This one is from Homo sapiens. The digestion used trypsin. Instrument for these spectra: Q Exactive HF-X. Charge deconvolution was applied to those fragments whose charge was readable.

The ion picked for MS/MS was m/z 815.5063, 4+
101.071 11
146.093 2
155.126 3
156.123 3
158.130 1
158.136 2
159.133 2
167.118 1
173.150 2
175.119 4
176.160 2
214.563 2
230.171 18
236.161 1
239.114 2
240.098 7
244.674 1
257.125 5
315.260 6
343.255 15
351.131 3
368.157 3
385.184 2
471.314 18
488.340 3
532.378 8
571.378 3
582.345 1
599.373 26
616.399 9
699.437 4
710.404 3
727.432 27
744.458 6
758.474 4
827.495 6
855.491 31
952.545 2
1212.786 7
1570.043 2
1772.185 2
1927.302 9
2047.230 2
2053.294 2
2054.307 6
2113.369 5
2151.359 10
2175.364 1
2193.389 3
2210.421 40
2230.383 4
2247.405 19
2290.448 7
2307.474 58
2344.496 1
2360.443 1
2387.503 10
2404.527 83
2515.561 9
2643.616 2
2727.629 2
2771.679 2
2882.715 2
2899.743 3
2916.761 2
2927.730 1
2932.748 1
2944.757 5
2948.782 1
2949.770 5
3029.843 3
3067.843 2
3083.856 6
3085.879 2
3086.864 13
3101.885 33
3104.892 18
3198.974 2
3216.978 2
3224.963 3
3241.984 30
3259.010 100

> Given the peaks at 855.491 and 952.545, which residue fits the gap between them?
A difference of 97.054 is observed; it matches proline (P), residue mass 97.053.

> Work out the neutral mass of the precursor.
3257.996 Da, where the mass equals 4 times (m/z − 1.00728).

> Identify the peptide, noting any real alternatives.
[TMT6plex]-IQQQQPPPGEK[TMT6plex]K[TMT6plex]PK[TMT6plex]PEK[TMT6plex]R
Reliability: confident
Also possible: nothing close

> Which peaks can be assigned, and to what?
{"101.071": "imm(Q)", "175.119": "y(1)", "230.171": "cleaved tag", "257.125": "internal-QQ", "315.260": "a(1)", "343.255": "b(1)", "385.184": "internal-QQQ", "471.314": "b(2)", "532.378": "y(2)", "571.378": "a(3)", "582.345": "b(3)-NH3", "599.373": "b(3)", "699.437": "a(4)", "710.404": "b(4)-NH3", "727.432": "b(4)", "758.474": "y(4)", "827.495": "a(5)", "855.491": "b(5)", "952.545": "b(6)", "1212.786": "y(6)", "1570.043": "y(7)", "1927.302": "y(8)", "2047.230": "b(12)", "2113.369": "y(10)", "2193.389": "y(11)-NH3", "2210.421": "y(11)", "2290.448": "y(12)-NH3", "2307.474": "y(12)", "2387.503": "y(13)-NH3", "2404.527": "y(13)", "2515.561": "y(14)-NH3", "2643.616": "y(15)-NH3", "2727.629": "b(16)", "2771.679": "y(16)-NH3", "2899.743": "y(17)-NH3", "2916.761": "y(17)", "3259.010": "precursor"}

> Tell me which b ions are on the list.
b1, b2, b3, b4, b5, b6, b12 and b16.

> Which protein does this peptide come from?
Valine--tRNA ligase (VARS1, P26640), residues 253 to 270.

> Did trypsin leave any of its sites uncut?
Total missed: 2 (after K11 and K17).

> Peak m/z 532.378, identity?
mz=532.378; ion=y(2); description=the last 2 residues (KR), charge 1+